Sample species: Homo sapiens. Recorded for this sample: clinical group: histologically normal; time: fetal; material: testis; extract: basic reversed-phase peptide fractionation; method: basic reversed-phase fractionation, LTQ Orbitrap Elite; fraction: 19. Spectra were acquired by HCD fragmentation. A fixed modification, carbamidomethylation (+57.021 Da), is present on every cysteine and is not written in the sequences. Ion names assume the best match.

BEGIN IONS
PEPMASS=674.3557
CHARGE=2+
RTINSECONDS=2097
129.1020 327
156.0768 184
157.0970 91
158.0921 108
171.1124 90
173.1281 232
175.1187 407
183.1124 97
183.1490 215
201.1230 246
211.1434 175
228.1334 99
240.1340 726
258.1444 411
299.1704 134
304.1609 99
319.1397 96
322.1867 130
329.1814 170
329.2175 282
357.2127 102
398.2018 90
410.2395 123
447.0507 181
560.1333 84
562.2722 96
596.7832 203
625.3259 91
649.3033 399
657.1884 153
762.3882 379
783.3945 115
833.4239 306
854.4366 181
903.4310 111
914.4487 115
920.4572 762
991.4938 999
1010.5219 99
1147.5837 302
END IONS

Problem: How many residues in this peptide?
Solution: The peptide has 13 residues.

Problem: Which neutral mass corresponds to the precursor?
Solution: The calculation (m/z − 1.00728) × 2 returns 1346.697 Da.

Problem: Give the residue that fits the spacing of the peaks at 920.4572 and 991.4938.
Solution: The residue matching the gap of 71.0366 is alanine (A), residue mass 71.0371.

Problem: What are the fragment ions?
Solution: y1 at 156.08, y2 at 319.14, y4 at 562.27, y5 at 649.30, y6 at 762.39, y7 at 833.42, y8 at 920.46, y9 at 991.49, y11 at 1147.58, b2 at 201.12, b3 at 258.14, b4 at 357.21, y8-NH3 at 903.43, b2-H2O at 183.11, b3-H2O at 240.13, b5-H2O at 410.24, a2 at 173.13, a4 at 329.22, internal GV-CO at 129.10, internal GV at 157.10, internal VA at 171.11, internal GVA at 228.13, internal TGVA at 329.18

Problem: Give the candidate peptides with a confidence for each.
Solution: VTGVASALSSRYH (prob. 99%)

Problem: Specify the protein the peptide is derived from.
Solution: Hemoglobin subunit gamma-2 (HBG2, P69892), residues 135 to 147.